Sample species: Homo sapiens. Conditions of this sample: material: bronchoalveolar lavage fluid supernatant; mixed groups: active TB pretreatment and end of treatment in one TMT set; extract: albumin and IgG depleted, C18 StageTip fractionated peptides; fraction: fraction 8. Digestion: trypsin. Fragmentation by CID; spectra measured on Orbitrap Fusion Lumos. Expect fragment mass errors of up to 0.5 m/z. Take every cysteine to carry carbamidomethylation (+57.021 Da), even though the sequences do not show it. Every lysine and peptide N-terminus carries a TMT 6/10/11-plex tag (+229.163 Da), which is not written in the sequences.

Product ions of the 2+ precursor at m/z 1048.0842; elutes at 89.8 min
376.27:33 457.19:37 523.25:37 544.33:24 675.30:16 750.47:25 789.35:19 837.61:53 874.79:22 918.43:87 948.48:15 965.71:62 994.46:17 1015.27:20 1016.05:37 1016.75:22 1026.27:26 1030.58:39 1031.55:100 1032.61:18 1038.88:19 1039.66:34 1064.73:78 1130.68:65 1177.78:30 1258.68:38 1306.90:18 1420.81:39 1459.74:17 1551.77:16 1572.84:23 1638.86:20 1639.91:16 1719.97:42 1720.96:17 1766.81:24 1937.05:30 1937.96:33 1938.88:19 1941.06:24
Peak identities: 376.27 -> y_1 +K; 523.25 -> y_2 +F; 750.47 -> y_4 +NL; 837.61 -> y_5 +S; 965.71 -> y_6 +Q; 1064.73 -> y_7 +V; 1177.78 -> y_8 +I; 1306.90 -> y_9 +E; 1420.81 -> y_10 +N; 1551.77 -> y_11 +M; 1638.86 -> y_12 +S; 1766.81 -> y_13 +Q; 457.19 -> b_2 +VQ; 544.33 -> b_3 +S; 675.30 -> b_4 +M; 789.35 -> b_5 +N; 918.43 -> b_6 +E; 1031.55 -> b_7 +I; 1130.68 -> b_8 +V; 1258.68 -> b_9 +Q; 1459.74 -> b_11 +SN; 1572.84 -> b_12 +L; 1719.97 -> b_13 +F; 948.48 -> y_6-NH3; 1038.88 -> parent-H2O(2+); 1032.61 -> b_7 iso1; 1639.91 -> y_12 iso1; 1720.96 -> b_13 iso1
Suggested sequence: VQSMNEIVQSNLFK (near certain, 99%)
Modified residues: only the fixed ones
Elemental formula: C87[13C]8H157N21[15N]2O27S
Calculated mass: 2094.1549 Da
Precursor mass error: -0.5 ppm
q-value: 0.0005
Protein: Dedicator of cytokinesis protein 2 (DOCK2, Q92608)
Species: Homo sapiens
Residues the ladder does not order: none